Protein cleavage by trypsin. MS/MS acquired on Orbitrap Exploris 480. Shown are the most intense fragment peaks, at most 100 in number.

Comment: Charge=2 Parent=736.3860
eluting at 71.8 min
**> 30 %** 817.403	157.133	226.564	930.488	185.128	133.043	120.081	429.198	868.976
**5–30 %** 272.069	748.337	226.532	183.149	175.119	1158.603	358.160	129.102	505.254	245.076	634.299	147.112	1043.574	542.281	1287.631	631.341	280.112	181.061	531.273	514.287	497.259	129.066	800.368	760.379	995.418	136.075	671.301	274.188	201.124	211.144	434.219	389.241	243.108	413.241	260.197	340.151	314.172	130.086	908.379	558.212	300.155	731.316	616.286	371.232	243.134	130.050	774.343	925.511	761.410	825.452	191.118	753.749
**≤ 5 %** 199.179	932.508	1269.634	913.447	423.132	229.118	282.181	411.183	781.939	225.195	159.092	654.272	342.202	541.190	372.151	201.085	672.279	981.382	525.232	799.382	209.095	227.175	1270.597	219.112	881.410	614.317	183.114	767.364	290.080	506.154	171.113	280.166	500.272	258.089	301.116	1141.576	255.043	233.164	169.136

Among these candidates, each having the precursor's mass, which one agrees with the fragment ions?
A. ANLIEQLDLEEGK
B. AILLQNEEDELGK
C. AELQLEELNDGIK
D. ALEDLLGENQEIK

Which one? D, ALEDLLGENQEIK. Totals of matched b and y ions: 1 for A, 3 for B, 5 for C and 14 for D.

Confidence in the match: firm
Matched peaks:
147.112 → y(1)
260.197 → y(2)
389.241 → y(3)
631.341 → y(5)
760.379 → y(6)
817.403 → y(7)
930.488 → y(8)
1043.574 → y(9)
1158.603 → y(10)
1287.631 → y(11)
185.128 → b(2)
314.172 → b(3)
429.198 → b(4)
542.281 → b(5)
129.102 → y(1)-18
130.086 → y(1)-17
371.232 → y(3)-18
500.272 → y(4)-17
614.317 → y(5)-17
800.368 → y(7)-17
1141.576 → y(10)-17
1269.634 → y(11)-18
411.183 → b(4)-18
157.133 → a(2)
514.287 → a(5)
300.155 → internal-LGE
301.116 → internal-GEN
340.151 → internal-LED-18
342.202 → internal-DLL
358.160 → internal-LED
372.151 → internal-ENQ
413.241 → internal-LLGE